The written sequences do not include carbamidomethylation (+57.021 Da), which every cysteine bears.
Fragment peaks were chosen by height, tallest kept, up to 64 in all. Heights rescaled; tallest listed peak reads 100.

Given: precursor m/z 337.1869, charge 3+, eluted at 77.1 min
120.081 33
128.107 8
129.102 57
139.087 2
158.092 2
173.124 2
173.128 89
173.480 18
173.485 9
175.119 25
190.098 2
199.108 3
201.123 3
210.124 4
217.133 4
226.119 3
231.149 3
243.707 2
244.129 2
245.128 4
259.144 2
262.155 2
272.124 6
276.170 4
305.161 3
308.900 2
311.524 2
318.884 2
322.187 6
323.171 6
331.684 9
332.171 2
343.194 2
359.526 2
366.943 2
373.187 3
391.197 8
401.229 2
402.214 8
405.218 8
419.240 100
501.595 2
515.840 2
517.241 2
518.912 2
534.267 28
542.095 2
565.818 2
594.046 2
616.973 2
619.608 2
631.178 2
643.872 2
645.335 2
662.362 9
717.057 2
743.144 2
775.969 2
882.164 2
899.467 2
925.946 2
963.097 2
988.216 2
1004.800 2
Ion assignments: 175.119 [y1 +R]; 322.187 [y2 +F]; 419.240 [y3 +P]; 210.124 [y3²⁺]; 534.267 [y4 +D]; 662.362 [y5 +K]; 331.684 [y5²⁺]; 405.218 [y6²⁺ +F]; 201.123 [b2 +SI]; 158.092 [y1-NH3]; 305.161 [y2-NH3]; 401.229 [y3-H2O]; 402.214 [y3-NH3]; 517.241 [y4-NH3]; 645.335 [y5-NH3]; 323.171 [y5-NH3²⁺]; 173.128 [a2]; 217.133 [int PF-CO]; 244.129 [int KD]; 245.128 [int PF]; 276.170 [int FK]; 391.197 [int FKD]; 120.081 [immonium F]
Ranked matches:
1. SIFKDPFR, high
Mass error: -0.4 ppm | Intensity explained: 68%

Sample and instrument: Sample species: Chlamydomonas reinhardtii. The sample: material: soluble secretome of mating gametes; extract: SDS-PAGE gel slice, tryptic digest. Proteins were proteolysed with trypsin. Precursors were fragmented using HCD; instrument: Orbitrap Fusion.